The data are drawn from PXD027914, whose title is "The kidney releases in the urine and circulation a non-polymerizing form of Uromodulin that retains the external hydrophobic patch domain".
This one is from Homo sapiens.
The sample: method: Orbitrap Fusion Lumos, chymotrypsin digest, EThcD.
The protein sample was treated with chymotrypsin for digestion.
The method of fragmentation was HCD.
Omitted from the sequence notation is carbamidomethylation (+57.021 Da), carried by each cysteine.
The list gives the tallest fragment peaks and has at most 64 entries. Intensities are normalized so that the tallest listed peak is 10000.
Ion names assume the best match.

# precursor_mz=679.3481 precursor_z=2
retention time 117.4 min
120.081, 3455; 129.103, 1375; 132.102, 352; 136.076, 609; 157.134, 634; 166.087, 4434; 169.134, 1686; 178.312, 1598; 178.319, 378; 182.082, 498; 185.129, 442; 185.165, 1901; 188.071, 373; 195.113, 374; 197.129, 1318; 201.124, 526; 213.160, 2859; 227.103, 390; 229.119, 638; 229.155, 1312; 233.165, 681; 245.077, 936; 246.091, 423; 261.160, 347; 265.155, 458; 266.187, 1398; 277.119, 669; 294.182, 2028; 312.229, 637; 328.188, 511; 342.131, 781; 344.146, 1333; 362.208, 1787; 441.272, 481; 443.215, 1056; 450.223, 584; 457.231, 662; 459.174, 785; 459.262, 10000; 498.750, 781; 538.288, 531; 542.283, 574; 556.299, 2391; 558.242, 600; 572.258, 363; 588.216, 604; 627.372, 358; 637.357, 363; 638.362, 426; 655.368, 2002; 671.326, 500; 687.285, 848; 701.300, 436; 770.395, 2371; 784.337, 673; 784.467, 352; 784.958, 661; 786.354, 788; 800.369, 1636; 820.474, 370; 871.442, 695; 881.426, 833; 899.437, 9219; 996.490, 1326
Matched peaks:
y1: 166.09
y2: 265.16
y3: 362.21
y4: 459.26
b2: 213.16
b3: 312.23
b4: 441.27
b5: 556.30
b6: 655.37
b7: 770.40
b8: 899.44
b9: 996.49
b5-H2O: 538.29
b6-H2O: 637.36
b8-H2O: 881.43
a2: 185.17
a6: 627.37
a8: 871.44
internal PV-CO: 169.13
internal PP: 195.11
internal PV: 197.13
internal VE-CO: 201.12
internal EP: 227.10
internal VE: 229.12
internal ED: 245.08
internal PPV: 294.18
internal VVE: 328.19
internal DEP: 342.13
internal VED: 344.15
internal VVED: 443.22
internal EDVD: 459.17
immonium F: 120.08
Best match: IVVEDVDEPPVF
ID confidence: almost certain, 99%
Mods: none | Elemental formula: C63H96N12O21 | Mass error: +0.3 ppm | Intensity explained: 73% | Cleavages seen: 10 of 11 | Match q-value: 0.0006 | Specificity: one end was not made by the enzyme | Order not fixed by the main ion series: I1-V2